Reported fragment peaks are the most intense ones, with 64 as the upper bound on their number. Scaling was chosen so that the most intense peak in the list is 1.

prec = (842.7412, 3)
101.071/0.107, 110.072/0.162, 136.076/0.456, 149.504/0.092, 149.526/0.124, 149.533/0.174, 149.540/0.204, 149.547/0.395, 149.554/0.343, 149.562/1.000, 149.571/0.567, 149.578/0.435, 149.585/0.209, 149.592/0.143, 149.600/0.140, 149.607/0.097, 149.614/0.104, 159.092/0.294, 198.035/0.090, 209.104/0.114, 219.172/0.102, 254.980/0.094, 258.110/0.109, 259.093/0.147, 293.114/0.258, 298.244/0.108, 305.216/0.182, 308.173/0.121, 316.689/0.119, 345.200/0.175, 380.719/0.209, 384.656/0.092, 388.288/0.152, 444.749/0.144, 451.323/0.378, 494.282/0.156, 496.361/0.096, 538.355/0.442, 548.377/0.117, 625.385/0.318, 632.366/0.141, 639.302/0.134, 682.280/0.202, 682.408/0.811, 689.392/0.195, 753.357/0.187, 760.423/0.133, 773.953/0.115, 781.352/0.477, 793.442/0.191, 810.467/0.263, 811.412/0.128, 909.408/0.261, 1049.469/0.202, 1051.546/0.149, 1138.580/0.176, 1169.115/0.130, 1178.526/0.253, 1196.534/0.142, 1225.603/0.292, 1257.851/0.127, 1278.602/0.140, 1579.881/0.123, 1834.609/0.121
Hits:
1. VAHSDDGVQWTVYEEQGSSK(tmtpro) 99%
Formula: C103[13C]7H165N27[15N]2O39
Calculated monoisotopic mass: 2525.1995 Da
Error: +0.9 ppm
Share of listed intensity explained: 39%
Backbone bonds with an ion: 10 of 19
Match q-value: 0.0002
Protein: Lactadherin (Mfge8, P21956)
Location: 399-418
Species: Mus musculus
Observed mass: 2525.202 Da
Stretches of unproven order: V1-H3, S4-G7, W10-T11, V12-E15
Marked peaks:
101.071/0.107 [immonium Q], 110.072/0.162 [immonium H], 136.076/0.456 [immonium Y], 149.504/0.092 [none], 149.526/0.124 [none], 149.533/0.174 [none], 149.540/0.204 [none], 149.547/0.395 [none], 149.554/0.343 [none], 149.562/1.000 [none], 149.571/0.567 [none], 149.578/0.435 [none], 149.585/0.209 [none], 149.592/0.143 [none], 149.600/0.140 [none], 149.607/0.097 [none], 149.614/0.104 [none], 159.092/0.294 [immonium W], 198.035/0.090 [none], 209.104/0.114 [none], 219.172/0.102 [none], 254.980/0.094 [none], 258.110/0.109 [none], 259.093/0.147 [none], 293.114/0.258 [none], 298.244/0.108 [none], 305.216/0.182 [tag ion], 308.173/0.121 [b3], 316.689/0.119 [none], 345.200/0.175 [none], 380.719/0.209 [none], 384.656/0.092 [none], 388.288/0.152 [none], 444.749/0.144 [none], 451.323/0.378 [y1], 494.282/0.156 [none], 496.361/0.096 [none], 538.355/0.442 [y2], 548.377/0.117 [none], 625.385/0.318 [y3], 632.366/0.141 [none], 639.302/0.134 [b12-H2O++], 682.280/0.202 [b7], 682.408/0.811 [y4], 689.392/0.195 [none], 753.357/0.187 [a8], 760.423/0.133 [none], 773.953/0.115 [none], 781.352/0.477 [b8], 793.442/0.191 [y5-NH3], 810.467/0.263 [y5], 811.412/0.128 [none], 909.408/0.261 [b9], 1049.469/0.202 [none], 1051.546/0.149 [none], 1138.580/0.176 [none], 1169.115/0.130 [none], 1178.526/0.253 [b11-H2O], 1196.534/0.142 [b11], 1225.603/0.292 [none], 1257.851/0.127 [none], 1278.602/0.140 [none], 1579.881/0.123 [none], 1834.609/0.121 [none]

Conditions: Organism of origin: Mus musculus. Cleaved with trypsin. Tandem mass spectra were obtained on Orbitrap Fusion by means of HCD fragmentation.